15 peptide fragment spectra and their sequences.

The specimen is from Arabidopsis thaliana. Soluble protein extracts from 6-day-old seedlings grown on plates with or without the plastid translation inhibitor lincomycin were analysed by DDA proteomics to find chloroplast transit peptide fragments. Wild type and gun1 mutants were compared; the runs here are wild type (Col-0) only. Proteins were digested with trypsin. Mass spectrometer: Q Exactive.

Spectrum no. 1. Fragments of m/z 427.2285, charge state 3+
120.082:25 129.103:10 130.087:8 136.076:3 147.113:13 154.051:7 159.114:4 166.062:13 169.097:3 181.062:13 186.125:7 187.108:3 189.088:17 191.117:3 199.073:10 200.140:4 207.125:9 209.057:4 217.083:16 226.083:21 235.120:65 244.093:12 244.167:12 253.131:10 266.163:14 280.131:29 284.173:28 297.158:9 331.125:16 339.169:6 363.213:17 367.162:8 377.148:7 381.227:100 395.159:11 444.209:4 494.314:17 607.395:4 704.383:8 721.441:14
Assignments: 129.103 is y1-H2O, 130.087 is y1-NH3, 147.113 is y1, 191.117 is y3++, 226.083 is b2-H2O, 244.093 is b2, 266.163 is y2-H2O, 284.173 is y2, 331.125 is int(SEN), 363.213 is y3-H2O, 381.227 is y3, 444.209 is int(SENL), 494.314 is y4, 607.395 is y5, 721.441 is y6
Peptide matches:
- ENVSENLIPHK [very strong, 99%]
Observed mass: 1278.664 Da; Residues the ladder does not order: E1-N2, V3-E5

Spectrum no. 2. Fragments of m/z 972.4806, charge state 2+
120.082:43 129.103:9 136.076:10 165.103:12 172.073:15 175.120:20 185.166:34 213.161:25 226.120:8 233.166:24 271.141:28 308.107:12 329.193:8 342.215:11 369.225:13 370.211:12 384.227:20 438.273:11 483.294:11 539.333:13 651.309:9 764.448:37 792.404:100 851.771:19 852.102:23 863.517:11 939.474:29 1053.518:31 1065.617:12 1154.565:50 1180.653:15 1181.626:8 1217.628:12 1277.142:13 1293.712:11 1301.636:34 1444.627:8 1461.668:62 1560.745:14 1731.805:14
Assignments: 120.082 is imm(F), 172.073 is int(GN), 175.120 is y1, 185.166 is a2, 213.161 is b2, 271.141 is int(VGN), 308.107 is int(C(cam)F), 370.211 is int(VGNV), 384.227 is b4, 483.294 is b5, 792.404 is y7, 939.474 is y8, 1053.518 is y9, 1154.565 is y10, 1301.636 is y11, 1461.668 is y12, 1560.745 is y13, 1731.805 is y15
Peptide matches:
- IVGNVC(cam)FTNFPSNTAFR [very strong, 99%]
Observed mass: 1942.947 Da; Residues the ladder does not order: I1-V2, G3-N4, P11-F16

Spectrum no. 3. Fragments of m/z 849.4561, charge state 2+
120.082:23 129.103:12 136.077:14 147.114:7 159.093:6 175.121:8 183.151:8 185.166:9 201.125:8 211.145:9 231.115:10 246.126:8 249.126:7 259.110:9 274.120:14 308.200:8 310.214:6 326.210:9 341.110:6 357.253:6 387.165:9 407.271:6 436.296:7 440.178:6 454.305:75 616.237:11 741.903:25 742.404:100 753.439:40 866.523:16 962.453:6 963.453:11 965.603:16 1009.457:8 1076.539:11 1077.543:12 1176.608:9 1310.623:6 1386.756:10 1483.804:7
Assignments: 120.082 is imm(F), 129.103 is y1-H2O, 147.114 is y1, 249.126 is a2, 259.110 is b2-H2O, 308.200 is int(PPL), 310.214 is int(VLP), 357.253 is y3, 387.165 is b3-H2O, 436.296 is y4-H2O, 454.305 is y4, 616.237 is b5-H2O, 753.439 is y7, 866.523 is y8
Peptide matches:
- EFQNDVVLPAMPPLK [strong, 90%]
Observed mass: 1696.898 Da; Residues the ladder does not order: E1-V7, P9-M11, P13-L14

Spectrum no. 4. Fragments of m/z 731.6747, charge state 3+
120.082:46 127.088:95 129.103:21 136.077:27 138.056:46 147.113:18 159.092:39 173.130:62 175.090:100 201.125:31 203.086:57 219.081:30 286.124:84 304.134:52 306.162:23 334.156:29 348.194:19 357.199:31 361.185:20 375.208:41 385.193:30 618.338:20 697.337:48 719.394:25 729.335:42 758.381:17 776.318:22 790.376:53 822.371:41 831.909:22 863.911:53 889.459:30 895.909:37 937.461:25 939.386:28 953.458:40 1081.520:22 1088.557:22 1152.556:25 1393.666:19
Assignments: 120.082 is imm(F), 129.103 is y1-H2O, 147.113 is y1, 159.092 is imm(W), 173.130 is int(TV-CO), 175.090 is a2, 201.125 is int(TV), 203.086 is b2, 219.081 is int(AM(ox)), 286.124 is b3-H2O, 304.134 is b3, 306.162 is int(FW-CO), 334.156 is int(FW), 348.194 is int(TVF), 357.199 is y3-H2O, 375.208 is y3, 385.193 is b4-H2O, 618.338 is y5, 697.337 is y13-CH4SO++, 719.394 is y6, 729.335 is y13++, 790.376 is y14-CH4SO++, 822.371 is y14++, 863.911 is y15-CH4SO++, 889.459 is y8-CH4SO, 895.909 is y15++, 953.458 is y8, 1081.520 is y9, 1088.557 is y10-CH4SO, 1152.556 is y10, 1393.666 is y13-CH4SO
Peptide matches:
- AMTVFWSAM(ox)AQSM(ox)TSRPMK [very strong, 99%]
Observed mass: 2192.002 Da; Residues the ladder does not order: A1-M2, S7-M9, S12-M13, S15-R16, P17-M18

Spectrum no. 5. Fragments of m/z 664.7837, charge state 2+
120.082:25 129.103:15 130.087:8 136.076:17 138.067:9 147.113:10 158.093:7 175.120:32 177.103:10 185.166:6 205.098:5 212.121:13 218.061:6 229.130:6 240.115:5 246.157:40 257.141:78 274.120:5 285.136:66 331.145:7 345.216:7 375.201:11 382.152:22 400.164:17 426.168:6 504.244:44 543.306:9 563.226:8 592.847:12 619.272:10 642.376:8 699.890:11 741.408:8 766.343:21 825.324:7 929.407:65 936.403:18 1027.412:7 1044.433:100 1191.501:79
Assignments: 120.082 is imm(F), 136.076 is imm(Y), 158.093 is y1-NH3, 175.120 is y1, 229.130 is y2-NH3, 246.157 is y2, 257.141 is a2, 285.136 is b2, 375.201 is y3, 382.152 is b3-H2O, 400.164 is b3, 426.168 is int(FDY), 504.244 is y4, 563.226 is b4, 619.272 is y5, 766.343 is y6, 825.324 is b6, 929.407 is y7, 1027.412 is y8-NH3, 1044.433 is y8, 1191.501 is y9
Peptide matches:
- HFDYFDEEAR [very strong, 99%]
Observed mass: 1327.553 Da; Residues the ladder does not order: none

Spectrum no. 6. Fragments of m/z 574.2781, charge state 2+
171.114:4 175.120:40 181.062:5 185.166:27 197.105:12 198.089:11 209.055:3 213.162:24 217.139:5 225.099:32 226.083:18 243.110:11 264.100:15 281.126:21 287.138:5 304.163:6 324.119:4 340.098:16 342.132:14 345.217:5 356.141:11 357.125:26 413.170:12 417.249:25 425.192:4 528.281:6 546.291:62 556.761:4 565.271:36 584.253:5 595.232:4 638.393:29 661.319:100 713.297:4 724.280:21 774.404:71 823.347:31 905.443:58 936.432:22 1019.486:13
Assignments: 175.120 is y1, 225.099 is b2-H2O, 226.083 is b2-NH3, 243.110 is b2, 287.138 is y2-NH3, 304.163 is y2, 356.141 is b3-H2O, 357.125 is b3-NH3, 417.249 is y3, 528.281 is y4-H2O, 546.291 is y4, 565.271 is precursor-H2O++, 584.253 is b5-H2O, 661.319 is y5, 713.297 is b6-H2O, 774.404 is y6, 905.443 is y7, 1019.486 is y8
Peptide matches:
- QNMLDEIER [very strong, 99%]
Observed mass: 1146.542 Da; Residues the ladder does not order: none

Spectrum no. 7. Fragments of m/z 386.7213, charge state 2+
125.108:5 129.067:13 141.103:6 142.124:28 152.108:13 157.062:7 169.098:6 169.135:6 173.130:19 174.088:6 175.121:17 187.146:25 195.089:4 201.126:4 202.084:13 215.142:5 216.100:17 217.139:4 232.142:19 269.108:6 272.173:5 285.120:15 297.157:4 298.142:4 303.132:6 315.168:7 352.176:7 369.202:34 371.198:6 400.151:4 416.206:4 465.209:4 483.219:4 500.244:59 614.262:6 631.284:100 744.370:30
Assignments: 175.121 is y1, 216.100 is b2, 272.173 is y2, 297.157 is b3-H2O, 298.142 is b3-NH3, 315.168 is b3
Peptide matches:
- QSVSVPR [strong, 90%]
Observed mass: 771.428 Da; Residues the ladder does not order: Q1-S2, S4-V5

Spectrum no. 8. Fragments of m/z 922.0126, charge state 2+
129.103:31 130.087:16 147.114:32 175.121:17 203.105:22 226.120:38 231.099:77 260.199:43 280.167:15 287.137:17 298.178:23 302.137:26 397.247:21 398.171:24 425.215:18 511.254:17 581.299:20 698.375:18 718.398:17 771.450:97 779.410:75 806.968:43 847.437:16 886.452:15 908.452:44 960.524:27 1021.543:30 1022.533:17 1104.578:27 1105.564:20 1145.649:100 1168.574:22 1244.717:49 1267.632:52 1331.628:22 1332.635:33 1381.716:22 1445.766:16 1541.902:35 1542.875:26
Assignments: 129.103 is y1-H2O, 130.087 is y1-NH3, 147.114 is y1, 203.105 is a2, 231.099 is b2, 260.199 is y2, 280.167 is int(PSL-H2O), 298.178 is int(PSL), 302.137 is b3, 397.247 is int(PSLV), 581.299 is b6-H2O, 698.375 is b7, 718.398 is y6, 771.450 is y14++, 806.968 is y15++, 960.524 is y8, 1145.649 is y10, 1244.717 is y11, 1541.902 is y14
Peptide matches:
- TEAPSLVGKLETEVEIK [very strong, 99%]
Observed mass: 1842.011 Da; Residues the ladder does not order: T1-E2, P4-L6, G8-K9, L10-E11, T12-E15

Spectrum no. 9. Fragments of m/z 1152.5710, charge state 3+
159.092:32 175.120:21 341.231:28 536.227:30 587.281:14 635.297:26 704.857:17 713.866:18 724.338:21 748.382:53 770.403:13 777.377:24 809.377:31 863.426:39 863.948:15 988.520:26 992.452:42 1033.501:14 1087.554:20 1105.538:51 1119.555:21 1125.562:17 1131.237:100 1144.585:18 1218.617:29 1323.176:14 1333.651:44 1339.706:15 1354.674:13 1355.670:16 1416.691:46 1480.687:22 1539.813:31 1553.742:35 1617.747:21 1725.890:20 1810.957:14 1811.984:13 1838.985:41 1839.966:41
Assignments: 159.092 is imm(W), 175.120 is y1, 341.231 is b3, 536.227 is y4, 635.297 is y5, 704.857 is b14-H2O++, 713.866 is b14++, 748.382 is y6, 770.403 is b15++, 777.377 is y13-CH4SO++, 809.377 is y13++, 988.520 is b18++, 992.452 is y8, 1105.538 is y9, 1119.555 is b20++, 1131.237 is precursor-CH4SO+++, 1218.617 is y10, 1333.651 is y11, 1354.674 is b24++, 1416.691 is y12-CH4SO, 1480.687 is y12, 1539.813 is b15, 1553.742 is y13-CH4SO, 1617.747 is y13, 1725.890 is b16, 1838.985 is b17
Peptide matches:
- ALRPGGVVC(cam)TQAESLWLHM(ox)DIIEDIVSNC(cam)R [strong, 90%]
Observed mass: 3454.691 Da; Residues the ladder does not order: A1-R3, P4-S14, E23-D24, S27-C29

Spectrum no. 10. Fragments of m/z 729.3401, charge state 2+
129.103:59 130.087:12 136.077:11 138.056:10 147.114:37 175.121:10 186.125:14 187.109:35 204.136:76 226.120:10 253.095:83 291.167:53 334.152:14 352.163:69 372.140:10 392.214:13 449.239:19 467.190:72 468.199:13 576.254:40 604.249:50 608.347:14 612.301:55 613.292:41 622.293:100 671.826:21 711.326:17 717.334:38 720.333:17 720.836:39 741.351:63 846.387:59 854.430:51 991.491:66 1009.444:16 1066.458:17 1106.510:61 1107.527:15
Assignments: 129.103 is y1-H2O, 130.087 is y1-NH3, 136.077 is imm(Y), 147.114 is y1, 186.125 is y2-H2O, 187.109 is a2, 204.136 is y2, 253.095 is int(HD), 291.167 is y3, 334.152 is b3-H2O, 352.163 is b3, 392.214 is y4, 449.239 is y5, 467.190 is b4, 576.254 is a5, 604.249 is b5, 612.301 is y6, 613.292 is y11-H2O++, 622.293 is y11++, 671.826 is y12++, 717.334 is b6, 720.333 is precursor-H2O++, 720.836 is precursor-NH3++, 741.351 is y7, 846.387 is b7, 854.430 is y8, 991.491 is y9, 1009.444 is b8, 1066.458 is b9, 1106.510 is y10
Peptide matches:
- DVHDHIEYGTSGK [very strong, 99%]
Observed mass: 1456.666 Da; Residues the ladder does not order: none

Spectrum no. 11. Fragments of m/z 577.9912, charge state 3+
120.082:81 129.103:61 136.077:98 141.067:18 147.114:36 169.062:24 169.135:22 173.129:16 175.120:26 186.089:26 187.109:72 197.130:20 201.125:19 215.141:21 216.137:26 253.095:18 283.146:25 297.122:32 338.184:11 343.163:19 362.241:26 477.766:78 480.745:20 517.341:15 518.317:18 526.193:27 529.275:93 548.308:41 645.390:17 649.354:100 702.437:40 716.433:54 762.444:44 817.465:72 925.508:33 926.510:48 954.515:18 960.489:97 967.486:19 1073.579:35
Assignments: 129.103 is y1-H2O, 141.067 is b2-H2O, 147.114 is y1, 201.125 is y2-NH3, 517.341 is y5, 645.390 is y6, 716.433 is y7
Peptide matches:
- ASKEEITASVAQLSVAK [strong, 90%]
Observed mass: 1730.952 Da; Residues the ladder does not order: A1-V10, L13-A16

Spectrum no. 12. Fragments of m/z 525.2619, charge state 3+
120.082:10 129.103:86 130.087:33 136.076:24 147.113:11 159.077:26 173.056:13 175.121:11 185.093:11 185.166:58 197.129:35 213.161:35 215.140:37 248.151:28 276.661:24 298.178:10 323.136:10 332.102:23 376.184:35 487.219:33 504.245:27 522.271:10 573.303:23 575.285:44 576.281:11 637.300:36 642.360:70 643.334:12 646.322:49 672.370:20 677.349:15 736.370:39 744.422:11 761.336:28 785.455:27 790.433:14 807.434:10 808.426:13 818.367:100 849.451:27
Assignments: 129.103 is y1-H2O, 130.087 is y1-NH3, 147.113 is y1, 173.056 is int(GD), 185.166 is a2, 213.161 is b2, 332.102 is int(NC(cam)G), 376.184 is y3, 487.219 is y4-NH3, 504.245 is y4, 575.285 is y5, 643.334 is b6, 646.322 is y6, 761.336 is y7, 818.367 is y8
Peptide matches:
- IVVNC(cam)GIGDAAQNDK [very strong, 99%]
Observed mass: 1572.764 Da; Residues the ladder does not order: I1-V2, V3-G6, N13-D14

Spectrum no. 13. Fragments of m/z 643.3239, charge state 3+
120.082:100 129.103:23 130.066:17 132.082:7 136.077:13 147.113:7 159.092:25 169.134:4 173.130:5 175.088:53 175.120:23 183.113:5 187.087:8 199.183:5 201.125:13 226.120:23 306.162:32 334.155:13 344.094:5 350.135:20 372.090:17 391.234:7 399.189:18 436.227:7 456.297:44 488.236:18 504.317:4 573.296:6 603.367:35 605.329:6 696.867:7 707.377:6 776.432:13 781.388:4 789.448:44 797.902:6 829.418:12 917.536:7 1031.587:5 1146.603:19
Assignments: 120.082 is imm(F), 159.092 is imm(W), 175.120 is y1, 306.162 is a2, 334.155 is b2, 350.135 is int(SDF), 456.297 is y4, 603.367 is y5, 696.867 is y11++, 789.448 is y6, 797.902 is y13++, 917.536 is y7, 1031.587 is y8, 1146.603 is y9
Peptide matches:
- FWSDFVDNKWFPALR [very strong, 99%]
Observed mass: 1926.950 Da; Residues the ladder does not order: F1-W2, S3-D4, F5-V6, P12-L14

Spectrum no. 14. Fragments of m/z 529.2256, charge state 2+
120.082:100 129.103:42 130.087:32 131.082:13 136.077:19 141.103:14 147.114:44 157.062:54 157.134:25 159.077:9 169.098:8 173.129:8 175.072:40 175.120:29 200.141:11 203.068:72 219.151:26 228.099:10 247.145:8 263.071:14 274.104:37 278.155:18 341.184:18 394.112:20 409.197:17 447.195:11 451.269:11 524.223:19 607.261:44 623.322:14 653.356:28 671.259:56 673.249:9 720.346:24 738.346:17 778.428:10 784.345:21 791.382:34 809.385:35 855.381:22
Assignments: 129.103 is y1-H2O, 130.087 is y1-NH3, 147.114 is y1, 175.072 is a2, 203.068 is b2, 274.104 is b3, 278.155 is y2, 394.112 is int(M(ox)DM), 409.197 is y3, 447.195 is int(DAIM(ox)), 524.223 is y4, 607.261 is y5-CH4SO, 671.259 is y5, 720.346 is y6-CH4SO, 784.345 is y6, 791.382 is y7-CH4SO, 855.381 is y7
Peptide matches:
- SDAIM(ox)DMMK [very strong, 99%]
Observed mass: 1056.437 Da; Residues the ladder does not order: S1-D2

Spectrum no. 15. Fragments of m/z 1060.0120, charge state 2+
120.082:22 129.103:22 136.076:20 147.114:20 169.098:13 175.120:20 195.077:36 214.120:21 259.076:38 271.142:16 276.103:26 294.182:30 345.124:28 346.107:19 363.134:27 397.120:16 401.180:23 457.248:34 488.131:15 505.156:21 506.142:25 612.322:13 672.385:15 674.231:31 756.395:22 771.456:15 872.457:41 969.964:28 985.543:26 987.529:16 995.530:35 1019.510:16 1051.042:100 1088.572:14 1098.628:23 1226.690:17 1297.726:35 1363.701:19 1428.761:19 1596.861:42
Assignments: 120.082 is imm(F), 129.103 is y1-H2O, 136.076 is imm(Y), 147.114 is y1, 169.098 is int(PA), 259.076 is b2-NH3, 276.103 is b2, 294.182 is y2, 345.124 is b3-H2O, 346.107 is b3-NH3, 363.134 is b3, 457.248 is y3, 505.156 is b4-H2O, 506.142 is b4-NH3, 612.322 is int(PAMAQL), 674.231 is b6-NH3, 872.457 is y7, 985.543 is y8, 1098.628 is y9, 1226.690 is y10, 1297.726 is y11, 1428.761 is y12, 1596.861 is y14
Peptide matches:
- QM(ox)SC(cam)PAMAQLLSNTLYFK [very strong, 99%]
Observed mass: 2118.009 Da; Residues the ladder does not order: Q1-M2, P5-A6, S12-L15